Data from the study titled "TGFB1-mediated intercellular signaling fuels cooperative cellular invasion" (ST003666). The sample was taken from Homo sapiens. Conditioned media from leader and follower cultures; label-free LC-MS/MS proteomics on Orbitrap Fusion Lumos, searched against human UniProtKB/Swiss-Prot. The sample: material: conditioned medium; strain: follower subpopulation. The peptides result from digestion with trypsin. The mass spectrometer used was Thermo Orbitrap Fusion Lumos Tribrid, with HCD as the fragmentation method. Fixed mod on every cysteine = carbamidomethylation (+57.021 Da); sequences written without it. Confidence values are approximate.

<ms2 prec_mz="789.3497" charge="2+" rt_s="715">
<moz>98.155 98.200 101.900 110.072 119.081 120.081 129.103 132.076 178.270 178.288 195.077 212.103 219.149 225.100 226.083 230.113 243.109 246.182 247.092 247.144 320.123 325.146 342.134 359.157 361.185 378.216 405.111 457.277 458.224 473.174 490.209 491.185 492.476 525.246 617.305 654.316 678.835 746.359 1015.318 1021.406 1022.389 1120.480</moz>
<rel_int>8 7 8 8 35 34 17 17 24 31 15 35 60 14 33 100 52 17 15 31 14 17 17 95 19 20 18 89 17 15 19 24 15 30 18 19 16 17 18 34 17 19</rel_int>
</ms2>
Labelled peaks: 246.182 -> y(2); 457.277 -> y(4); 617.305 -> y(5); 746.359 -> y(6); 1021.406 -> y(8); 1120.480 -> y(9); 230.113 -> b(2); 359.157 -> b(3); 458.224 -> b(4); 129.103 -> y(1)-H2O; 212.103 -> b(2)-H2O; 342.134 -> b(3)-NH3; 405.111 -> CDE internal
Top candidate: TQEVVCDECPNVK
Confidence in the match: confident, 99%
Modified residues: only the fixed ones
Monoisotopic mass: 1576.6861 Da
Intensity explained: 44%
Bond coverage: 8 of 12
From protein: DnaJ homolog subfamily B member 11 (DNAJB11, Q9UBS4)
Position in protein: 188-200
Observed mass: 1576.685 Da
Cleavage: one end was not made by the enzyme
Stretches of unproven order: T1-Q2, C6-D7, P10-N11, V12-K13